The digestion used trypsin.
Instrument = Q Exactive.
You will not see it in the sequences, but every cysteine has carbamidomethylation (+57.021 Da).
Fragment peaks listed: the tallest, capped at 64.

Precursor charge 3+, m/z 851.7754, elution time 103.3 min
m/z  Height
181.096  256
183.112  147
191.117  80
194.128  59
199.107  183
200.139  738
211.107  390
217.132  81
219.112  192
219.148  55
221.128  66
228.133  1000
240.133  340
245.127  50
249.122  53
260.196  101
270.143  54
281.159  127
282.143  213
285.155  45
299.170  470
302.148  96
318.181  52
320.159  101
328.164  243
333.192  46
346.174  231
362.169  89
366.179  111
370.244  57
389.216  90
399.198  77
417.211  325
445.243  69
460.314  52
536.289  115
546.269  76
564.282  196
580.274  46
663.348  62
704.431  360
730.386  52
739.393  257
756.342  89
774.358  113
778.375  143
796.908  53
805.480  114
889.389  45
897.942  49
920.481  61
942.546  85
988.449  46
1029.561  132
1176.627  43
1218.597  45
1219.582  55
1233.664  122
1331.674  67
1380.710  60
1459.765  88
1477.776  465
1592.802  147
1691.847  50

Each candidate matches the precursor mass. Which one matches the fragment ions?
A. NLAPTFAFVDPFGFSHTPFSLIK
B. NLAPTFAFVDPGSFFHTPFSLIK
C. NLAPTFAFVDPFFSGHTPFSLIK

Answer: A, NLAPTFAFVDPFGFSHTPFSLIK. Ion types: b and y; matched: 16 for A, 13 for B and 14 for C.

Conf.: 0.99
Ions assigned:
  228.133 b2+
  200.139 a2+
  299.170 b3+
  1477.776 y13+
  211.107 b2-NH3+
  704.431 y6+
  417.211 int. APTF
  739.393 y13++
  181.096 int. PT-H2O
  328.164 int. PTF-H2O
  346.174 int. PTF
  282.143 b3-NH3+
  564.282 int. PTFAF
  219.112 int. FA
  199.107 int. PT
  1592.802 y14+
  1029.561 y9+
  281.159 b3-H2O+
  1233.664 y11+
  805.480 y7+
  366.179 int. FAF
  320.159 int. TFA
  260.196 y2+
  302.148 int. PFG
  362.169 int. FVD
  1459.765 y13-H2O+
  942.546 y8+
  217.132 int. PF-CO
  191.117 int. FA-CO
  445.243 int. PFSL
  221.128 int. TF-CO
  663.348 int. PTFAFV
  1380.710 y12+
  270.143 int. APT
  796.908 y14++
  249.122 int. TF
  730.386 y13-H2O++
  318.181 int. AFV
  460.314 y4+
  245.127 int. PF
  1691.847 y15+
  1176.627 y10+